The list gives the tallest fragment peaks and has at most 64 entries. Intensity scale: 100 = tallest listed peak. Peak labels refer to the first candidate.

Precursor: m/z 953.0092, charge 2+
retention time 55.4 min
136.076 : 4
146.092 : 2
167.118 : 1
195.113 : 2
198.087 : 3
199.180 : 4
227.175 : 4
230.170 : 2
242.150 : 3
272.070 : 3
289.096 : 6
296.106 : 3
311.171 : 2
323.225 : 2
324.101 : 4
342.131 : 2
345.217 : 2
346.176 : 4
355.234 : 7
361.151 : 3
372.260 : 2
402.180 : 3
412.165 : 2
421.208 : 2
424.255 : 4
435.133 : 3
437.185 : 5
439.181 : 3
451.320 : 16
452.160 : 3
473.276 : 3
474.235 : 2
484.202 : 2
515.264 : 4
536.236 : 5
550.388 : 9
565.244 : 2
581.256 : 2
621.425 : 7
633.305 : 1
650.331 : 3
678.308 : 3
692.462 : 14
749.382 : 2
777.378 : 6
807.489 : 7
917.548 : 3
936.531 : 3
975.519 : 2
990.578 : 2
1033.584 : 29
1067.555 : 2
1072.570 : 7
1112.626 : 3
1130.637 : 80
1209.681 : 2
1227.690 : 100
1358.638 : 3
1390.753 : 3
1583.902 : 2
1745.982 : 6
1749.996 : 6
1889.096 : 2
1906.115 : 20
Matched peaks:
| m/z | ion |
|---|---|
| 451.320 | y1 |
| 550.388 | y2 |
| 621.425 | y3 |
| 692.462 | y4 |
| 807.489 | y5 |
| 936.531 | y6 |
| 1033.584 | y7 |
| 1130.637 | y8 |
| 1227.690 | y9 |
| 1390.753 | y10 |
| 227.175 | b2 |
| 355.234 | b3 |
| 515.264 | b4 |
| 1112.626 | y8-H2O |
| 1209.681 | y9-H2O |
| 199.180 | a2 |
| 167.118 | int PP-CO |
| 195.113 | int PP |
| 242.150 | int LQ |
| 289.096 | int QC[+57.0215] |
| 296.106 | int C[+57.0215]Y-CO |
| 324.101 | int C[+57.0215]Y |
| 342.131 | int PED |
| 402.180 | int LQC[+57.0215] |
| 421.208 | int PPPE |
| 439.181 | int PPED |
| 452.160 | int QC[+57.0215]Y |
| 484.202 | int PEDAA |
| 536.236 | int PPPED |
| 565.244 | int LQC[+57.0215]Y |
| 581.256 | int PPEDAA |
| 136.076 | Y immonium |
Peptide: LLQC[+57.0215]YPPPEDAAVK[+304.2071]
Assignment confidence: 0.99
Chemical formula: C80[13C]7H138N18[15N]2O25S
Backbone bonds with an ion: 12 of 13
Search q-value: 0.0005
Source protein: AP-2 complex subunit alpha (Ap2a1, A0A8I6A4J2)
Location: 299-312
Measured neutral mass: 1904.004 Da
Order not fixed by the main ion series: none

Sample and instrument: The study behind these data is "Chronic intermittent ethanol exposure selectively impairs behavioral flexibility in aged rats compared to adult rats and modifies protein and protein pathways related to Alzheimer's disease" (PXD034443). The sample is from Rattus norvegicus. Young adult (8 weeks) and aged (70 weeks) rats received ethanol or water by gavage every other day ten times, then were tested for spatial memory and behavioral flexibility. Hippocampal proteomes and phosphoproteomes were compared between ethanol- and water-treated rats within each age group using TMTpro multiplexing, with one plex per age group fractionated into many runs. The sample: material: hippocampus; time: young adult (8 weeks old at start); tmt mix: ethanol gavage and water gavage rats; fraction: 19. Digestion was done with trypsin. The instrument used was Q Exactive HF.